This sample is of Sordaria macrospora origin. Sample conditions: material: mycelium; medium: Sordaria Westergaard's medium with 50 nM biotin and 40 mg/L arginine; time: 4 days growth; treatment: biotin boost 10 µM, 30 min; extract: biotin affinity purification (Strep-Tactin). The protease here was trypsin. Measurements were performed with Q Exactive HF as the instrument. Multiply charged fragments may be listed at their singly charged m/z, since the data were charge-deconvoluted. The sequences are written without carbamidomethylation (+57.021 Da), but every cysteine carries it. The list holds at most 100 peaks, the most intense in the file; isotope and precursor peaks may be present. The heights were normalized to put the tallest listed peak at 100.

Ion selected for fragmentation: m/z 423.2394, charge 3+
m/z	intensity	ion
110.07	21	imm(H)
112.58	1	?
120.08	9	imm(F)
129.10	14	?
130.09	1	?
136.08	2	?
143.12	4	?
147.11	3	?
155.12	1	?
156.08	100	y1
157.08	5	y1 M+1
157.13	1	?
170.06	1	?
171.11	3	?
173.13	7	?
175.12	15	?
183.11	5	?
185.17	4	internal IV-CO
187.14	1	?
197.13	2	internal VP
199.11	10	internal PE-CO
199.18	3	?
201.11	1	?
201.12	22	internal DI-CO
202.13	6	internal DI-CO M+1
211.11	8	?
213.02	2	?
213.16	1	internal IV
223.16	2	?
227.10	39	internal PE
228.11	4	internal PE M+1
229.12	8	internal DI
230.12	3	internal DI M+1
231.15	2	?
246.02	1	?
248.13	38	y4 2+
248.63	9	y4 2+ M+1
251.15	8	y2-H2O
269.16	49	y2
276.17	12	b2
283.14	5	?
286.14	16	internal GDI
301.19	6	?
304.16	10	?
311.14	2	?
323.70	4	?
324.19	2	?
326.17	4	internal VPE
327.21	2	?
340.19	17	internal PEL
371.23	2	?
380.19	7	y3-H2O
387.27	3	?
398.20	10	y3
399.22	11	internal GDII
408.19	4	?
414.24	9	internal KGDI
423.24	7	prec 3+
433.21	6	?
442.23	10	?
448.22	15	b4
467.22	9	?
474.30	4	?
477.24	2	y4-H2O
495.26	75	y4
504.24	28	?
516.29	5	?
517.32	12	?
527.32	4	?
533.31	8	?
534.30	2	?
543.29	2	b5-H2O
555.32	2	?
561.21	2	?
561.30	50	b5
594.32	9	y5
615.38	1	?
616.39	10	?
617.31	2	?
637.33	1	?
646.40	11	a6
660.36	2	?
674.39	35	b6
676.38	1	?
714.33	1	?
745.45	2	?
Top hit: FKGDIIVPELH, 99%
Calculated mass: 1266.6972 Da | Precursor error: -0.7 ppm | Bonds covered: 8 of 10 | Source protein: Pyruvate carboxylase (SMACR_05967, A0A8S8ZUM7) | Peptide ends: one end was not made by the enzyme